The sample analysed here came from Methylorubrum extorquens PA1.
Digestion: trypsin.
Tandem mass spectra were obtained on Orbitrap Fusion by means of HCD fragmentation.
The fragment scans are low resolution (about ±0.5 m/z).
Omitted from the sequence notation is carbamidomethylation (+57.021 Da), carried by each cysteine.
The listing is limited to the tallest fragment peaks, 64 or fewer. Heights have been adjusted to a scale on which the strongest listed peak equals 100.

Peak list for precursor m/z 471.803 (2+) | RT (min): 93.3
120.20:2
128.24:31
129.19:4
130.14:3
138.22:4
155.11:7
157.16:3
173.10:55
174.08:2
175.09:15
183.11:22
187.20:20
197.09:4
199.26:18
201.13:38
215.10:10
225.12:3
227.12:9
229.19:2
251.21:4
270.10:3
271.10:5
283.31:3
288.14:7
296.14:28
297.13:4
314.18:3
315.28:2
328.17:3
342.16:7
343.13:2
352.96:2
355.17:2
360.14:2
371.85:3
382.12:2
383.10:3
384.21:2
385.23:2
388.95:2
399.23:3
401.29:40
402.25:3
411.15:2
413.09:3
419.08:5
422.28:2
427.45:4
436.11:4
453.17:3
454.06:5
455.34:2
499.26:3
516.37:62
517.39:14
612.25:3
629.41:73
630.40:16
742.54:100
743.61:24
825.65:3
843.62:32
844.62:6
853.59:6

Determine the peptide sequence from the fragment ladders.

The precursor ion at m/z 471.803 carries charge 2+, so its neutral mass is 941.591 Da.

Series: y; read from: C-terminus; start: water plus a proton (19.018):
y1 175.09: +156.07 = R
y2 288.14: +113.05 = L/I
y3 401.29: +113.15 = L/I
y4 516.37: +115.08 = D
y5 629.41: +113.04 = L/I
y6 742.54: +113.13 = L/I
y7 843.62: +101.08 = T
From the last y ion to the whole peptide (MH+): 98.98 = V

b ladder, read from the N-terminal end, beginning with a proton (1.007):
b2 201.13: +200.12 = perhaps A + E, or L/I + S, or T + V (order unknown)
b3 314.18: +113.05 = L/I
b4 427.45: +113.27 = L/I

Answer: the peptide is VTLLDLLR, with calculated mass 941.591 Da. The mass differences alone cannot distinguish L from I.

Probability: 99%
Interpreted peaks: y6 (742.54), y5 (629.41), y4 (516.37), a2 (173.10), y3 (401.29), b2 (201.13), y7 (843.62), b3-H2O (296.14), y6 M+1 (743.61), b2-H2O (183.11), y5 M+1 (630.40), y1 (175.09), y4 M+1 (517.39), y2 (288.14), y7 M+1 (844.62), b4 (427.45), y4-NH3 (499.26), y3 M+1 (402.25), y1-H2O (157.16), b3 (314.18), y7++ (422.28)